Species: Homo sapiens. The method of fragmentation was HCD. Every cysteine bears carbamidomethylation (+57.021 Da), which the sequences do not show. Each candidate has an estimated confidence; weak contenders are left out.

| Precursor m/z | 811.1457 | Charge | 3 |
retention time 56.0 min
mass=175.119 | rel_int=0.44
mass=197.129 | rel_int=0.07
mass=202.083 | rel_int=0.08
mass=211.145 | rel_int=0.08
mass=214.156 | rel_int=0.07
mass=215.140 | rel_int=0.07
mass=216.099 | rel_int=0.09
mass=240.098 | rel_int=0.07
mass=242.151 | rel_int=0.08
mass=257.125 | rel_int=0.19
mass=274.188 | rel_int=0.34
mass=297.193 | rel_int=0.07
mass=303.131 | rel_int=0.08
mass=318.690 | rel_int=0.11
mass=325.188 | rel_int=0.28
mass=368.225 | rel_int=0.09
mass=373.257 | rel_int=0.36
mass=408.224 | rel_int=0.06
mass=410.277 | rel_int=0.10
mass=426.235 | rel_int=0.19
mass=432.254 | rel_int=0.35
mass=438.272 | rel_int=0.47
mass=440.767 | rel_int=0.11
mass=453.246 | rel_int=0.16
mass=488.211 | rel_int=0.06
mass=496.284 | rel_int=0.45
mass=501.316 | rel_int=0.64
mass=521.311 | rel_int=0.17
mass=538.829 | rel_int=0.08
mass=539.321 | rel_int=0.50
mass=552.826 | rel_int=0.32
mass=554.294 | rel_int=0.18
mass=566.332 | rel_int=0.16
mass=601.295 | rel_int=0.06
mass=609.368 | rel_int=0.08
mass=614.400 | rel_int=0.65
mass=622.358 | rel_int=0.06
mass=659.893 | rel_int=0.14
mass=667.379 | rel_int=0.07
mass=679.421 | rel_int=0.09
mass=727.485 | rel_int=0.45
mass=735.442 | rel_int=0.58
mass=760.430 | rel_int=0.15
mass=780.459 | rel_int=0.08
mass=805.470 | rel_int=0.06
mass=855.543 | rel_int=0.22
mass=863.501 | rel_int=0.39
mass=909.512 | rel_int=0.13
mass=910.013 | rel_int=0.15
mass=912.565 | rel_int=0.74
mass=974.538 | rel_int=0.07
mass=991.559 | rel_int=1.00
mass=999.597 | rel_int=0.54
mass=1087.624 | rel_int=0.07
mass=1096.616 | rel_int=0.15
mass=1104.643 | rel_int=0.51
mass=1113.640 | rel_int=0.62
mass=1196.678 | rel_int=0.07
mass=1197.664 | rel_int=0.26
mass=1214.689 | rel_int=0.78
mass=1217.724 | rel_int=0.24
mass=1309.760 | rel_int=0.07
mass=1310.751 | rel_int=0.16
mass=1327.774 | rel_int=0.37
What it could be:
  LPAGVTPVQQILTNSGQLLQVVR: moderate, 80%
  PLAGVTPVQQILTNSGQLLQVVR: very weak, 15%
Two adjacent residues could be the other way round.
Fragment matches (best match): 991.559 -> b10+, 1214.689 -> y11+, 912.565 -> y8+, 614.400 -> y5+, 501.316 -> y4+, 1113.640 -> y10+, 735.442 -> b8+, 999.597 -> y9+, 1104.643 -> b11+, 539.321 -> b6+, 438.272 -> b5+, 727.485 -> y6+, 175.119 -> y1+, 863.501 -> b9+, 1327.774 -> y12+, 373.257 -> y3+, 274.188 -> y2+, 325.188 -> int PVQ, 1197.664 -> y11-NH3+, 1217.724 -> b12+, 855.543 -> y7+, 426.235 -> int TPVQ, 257.125 -> int QQ, 521.311 -> b6-H2O+, 1310.751 -> y12-NH3+, 566.332 -> int PVQQI, 453.246 -> int PVQQ, 1096.616 -> y10-NH3+, 410.277 -> a5+, 216.099 -> int TN, 303.131 -> int TNS, 202.083 -> int NS, 242.151 -> int QI, 211.145 -> b2+, 197.129 -> int PV, 214.156 -> int QI-CO, 974.538 -> b10-NH3+, 1196.678 -> y11-H2O+, 1309.760 -> y12-H2O+, 215.140 -> int LT, 1087.624 -> b11-NH3+, 805.470 -> p-NH3+++